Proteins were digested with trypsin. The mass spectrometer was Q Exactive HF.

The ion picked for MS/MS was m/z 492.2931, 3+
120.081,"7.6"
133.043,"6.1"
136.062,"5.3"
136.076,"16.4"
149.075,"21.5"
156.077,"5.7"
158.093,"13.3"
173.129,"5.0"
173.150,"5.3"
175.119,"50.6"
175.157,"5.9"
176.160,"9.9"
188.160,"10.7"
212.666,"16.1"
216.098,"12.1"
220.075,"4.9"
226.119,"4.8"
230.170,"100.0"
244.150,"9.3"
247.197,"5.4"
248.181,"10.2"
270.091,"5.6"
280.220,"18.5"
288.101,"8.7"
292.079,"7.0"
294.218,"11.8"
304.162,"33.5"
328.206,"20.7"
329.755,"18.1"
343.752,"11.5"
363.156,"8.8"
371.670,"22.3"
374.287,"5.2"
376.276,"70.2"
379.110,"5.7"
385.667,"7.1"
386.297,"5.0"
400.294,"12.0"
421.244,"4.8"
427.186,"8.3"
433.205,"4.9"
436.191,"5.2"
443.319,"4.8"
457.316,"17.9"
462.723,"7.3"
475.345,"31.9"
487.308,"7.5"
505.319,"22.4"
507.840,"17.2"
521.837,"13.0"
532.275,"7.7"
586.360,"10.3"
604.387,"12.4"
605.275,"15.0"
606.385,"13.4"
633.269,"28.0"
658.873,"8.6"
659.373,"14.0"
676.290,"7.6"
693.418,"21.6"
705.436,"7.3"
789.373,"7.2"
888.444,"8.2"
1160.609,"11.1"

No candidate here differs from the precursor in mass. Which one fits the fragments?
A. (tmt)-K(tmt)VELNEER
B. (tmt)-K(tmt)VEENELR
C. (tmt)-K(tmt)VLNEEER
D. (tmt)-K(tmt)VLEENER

C: (tmt)-K(tmt)VLNEEER. Matched b and y ions per candidate: 9 for A, 5 for B, 12 for C and 9 for D.

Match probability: 0.99
Peak identities:
  175.119 y_1
  304.162 y_2
  433.205 y_3
  676.290 y_5
  789.373 y_6
  888.444 y_7
  294.218 b_1(2+)
  343.752 b_2(2+)
  400.294 b_3(2+)
  457.316 b_4(2+)
  521.837 b_5(2+)
  586.360 b_6(2+)
  158.093 y_1-17
  230.170 whole tag